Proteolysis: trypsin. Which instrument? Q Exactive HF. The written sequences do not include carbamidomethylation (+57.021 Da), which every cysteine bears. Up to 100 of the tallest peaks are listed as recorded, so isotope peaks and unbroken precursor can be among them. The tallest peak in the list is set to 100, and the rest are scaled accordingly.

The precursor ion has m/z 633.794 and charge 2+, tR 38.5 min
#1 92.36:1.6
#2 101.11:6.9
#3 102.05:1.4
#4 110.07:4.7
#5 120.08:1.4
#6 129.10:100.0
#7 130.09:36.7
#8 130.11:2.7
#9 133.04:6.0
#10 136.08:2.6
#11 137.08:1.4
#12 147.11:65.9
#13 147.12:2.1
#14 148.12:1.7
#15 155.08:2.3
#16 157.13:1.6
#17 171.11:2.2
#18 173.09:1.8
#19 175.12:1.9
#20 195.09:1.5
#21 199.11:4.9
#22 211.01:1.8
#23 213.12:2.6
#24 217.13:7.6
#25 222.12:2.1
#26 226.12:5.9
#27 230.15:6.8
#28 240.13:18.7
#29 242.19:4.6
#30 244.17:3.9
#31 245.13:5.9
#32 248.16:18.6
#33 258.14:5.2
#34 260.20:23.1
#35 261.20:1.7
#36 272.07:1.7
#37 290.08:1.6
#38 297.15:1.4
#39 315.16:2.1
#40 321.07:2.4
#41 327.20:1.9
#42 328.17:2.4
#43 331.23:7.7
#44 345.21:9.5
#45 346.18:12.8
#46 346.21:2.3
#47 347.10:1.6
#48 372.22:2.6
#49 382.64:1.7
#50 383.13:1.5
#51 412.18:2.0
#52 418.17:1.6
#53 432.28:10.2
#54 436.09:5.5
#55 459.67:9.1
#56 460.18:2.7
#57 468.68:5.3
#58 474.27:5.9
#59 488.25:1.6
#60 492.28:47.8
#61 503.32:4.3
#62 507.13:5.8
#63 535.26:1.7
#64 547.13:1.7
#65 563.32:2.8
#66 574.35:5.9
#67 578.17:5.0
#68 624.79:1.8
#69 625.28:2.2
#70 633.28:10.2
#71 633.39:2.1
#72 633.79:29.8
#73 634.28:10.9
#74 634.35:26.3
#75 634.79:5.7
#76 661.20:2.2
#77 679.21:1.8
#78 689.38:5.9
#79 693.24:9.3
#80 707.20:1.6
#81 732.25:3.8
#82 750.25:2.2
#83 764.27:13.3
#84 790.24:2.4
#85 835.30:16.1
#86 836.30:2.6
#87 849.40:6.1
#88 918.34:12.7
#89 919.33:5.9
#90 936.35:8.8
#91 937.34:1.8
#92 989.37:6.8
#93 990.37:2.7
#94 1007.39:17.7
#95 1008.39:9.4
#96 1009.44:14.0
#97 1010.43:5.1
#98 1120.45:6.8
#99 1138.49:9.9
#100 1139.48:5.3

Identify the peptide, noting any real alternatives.
KECCDAATAIK
Confidence in the match: firm
Close rivals: nothing close

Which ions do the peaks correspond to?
{"129.10": "y1-H2O", "147.11": "y1", "130.09": "y1-NH3", "633.79": "precursor++", "260.20": "y2", "240.13": "b2-H2O", "1007.39": "b9", "835.30": "b7", "1009.44": "y9", "764.27": "b6", "918.34": "b8-H2O", "432.28": "y4", "1138.49": "y10", "1008.39": "b9 M+1", "693.24": "b5", "459.67": "b8-H2O++", "936.35": "b8", "331.23": "y3", "101.11": "a1", "989.37": "b9-H2O", "230.15": "a2", "849.40": "y8", "133.04": "imm(C(cam))", "574.35": "y6", "689.38": "y7", "919.33": "b8-NH3", "507.13": "CCDA internal", "436.09": "CCD internal", "468.68": "b8++", "258.14": "b2", "242.19": "y2-H2O", "503.32": "y5", "460.18": "b8-H2O++ M+1", "990.37": "b9-H2O M+1", "130.11": "y1-H2O M+1", "836.30": "b7 M+1", "321.07": "CC internal", "155.08": "AT-H2O internal", "625.28": "precursor-NH3++", "315.16": "AATA internal", "173.09": "AT internal", "624.79": "precursor-H2O++", "148.12": "y1 M+1", "272.07": "EC-H2O internal", "261.20": "y2 M+1", "382.64": "b6++", "418.17": "b3", "290.08": "EC internal", "347.10": "CDA internal", "102.05": "imm(E)"}